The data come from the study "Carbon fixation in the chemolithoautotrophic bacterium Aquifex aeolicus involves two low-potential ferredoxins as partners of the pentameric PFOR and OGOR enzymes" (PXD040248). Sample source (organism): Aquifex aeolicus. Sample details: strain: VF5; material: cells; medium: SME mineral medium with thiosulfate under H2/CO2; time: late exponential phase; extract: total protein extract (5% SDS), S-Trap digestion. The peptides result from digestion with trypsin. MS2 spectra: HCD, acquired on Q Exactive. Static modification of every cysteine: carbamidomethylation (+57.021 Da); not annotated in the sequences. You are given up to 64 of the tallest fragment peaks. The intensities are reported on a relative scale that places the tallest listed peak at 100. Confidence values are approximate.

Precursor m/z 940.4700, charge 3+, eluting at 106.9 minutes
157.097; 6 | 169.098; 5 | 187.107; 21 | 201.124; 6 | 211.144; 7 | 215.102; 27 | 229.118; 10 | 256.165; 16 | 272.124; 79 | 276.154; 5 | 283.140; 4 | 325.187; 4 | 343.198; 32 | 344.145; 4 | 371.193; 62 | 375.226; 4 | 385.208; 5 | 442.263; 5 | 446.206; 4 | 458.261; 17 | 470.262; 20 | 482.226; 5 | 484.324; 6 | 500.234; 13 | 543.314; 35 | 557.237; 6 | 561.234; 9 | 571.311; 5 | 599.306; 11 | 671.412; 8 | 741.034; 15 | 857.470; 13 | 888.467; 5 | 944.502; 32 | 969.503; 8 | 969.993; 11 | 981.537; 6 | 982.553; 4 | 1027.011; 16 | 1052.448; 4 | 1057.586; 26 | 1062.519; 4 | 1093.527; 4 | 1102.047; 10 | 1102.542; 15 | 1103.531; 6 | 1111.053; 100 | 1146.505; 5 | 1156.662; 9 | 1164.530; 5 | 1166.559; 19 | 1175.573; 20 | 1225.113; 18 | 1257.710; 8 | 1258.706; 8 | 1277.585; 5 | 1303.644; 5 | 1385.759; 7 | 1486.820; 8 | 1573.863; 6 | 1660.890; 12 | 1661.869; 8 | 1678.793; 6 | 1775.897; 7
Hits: {"DVGVVEPANYN[Deamidated]SSTQTVISGEKPAVEK": "likely, 80%", "DVGVVEPAN[Deamidated]YNSSTQTVISGEKPAVEK": "unlikely, 10%"}
The fragments leave the site open.
Observed mass: 2818.388 Da
Peak assignments, assuming the first: VG internal (157.097) | PA internal (169.098) | a2 (187.107) | TV internal (201.124) | b2 (215.102) | VE internal (229.118) | VGV internal (256.165) | b3 (272.124) | y2 (276.154) | PAN internal (283.140) | a4 (343.198) | b4 (371.193) | y3 (375.226) | GVVE internal (385.208) | PANY internal (446.206) | b5 (470.262) | y5 (543.314) | PANYN[Deamidated] internal (561.234) | a6 (571.311) | b6 (599.306) | y6 (671.412) | y8 (857.470) | y17++ (888.467) | y9 (944.502) | y18++ (969.993) | y19++ (1027.011) | y10 (1057.586) | y20++ (1062.519) | y21-H2O++ (1102.047) | y21-NH3++ (1102.542) | y21++ (1111.053) | y11 (1156.662) | y22-H2O++ (1166.559) | y22++ (1175.573) | y23++ (1225.113) | y12 (1257.710) | y12 13C (1258.706) | y13 (1385.759) | y14 (1486.820) | y15 (1573.863) | y16 (1660.890) | y17 (1775.897)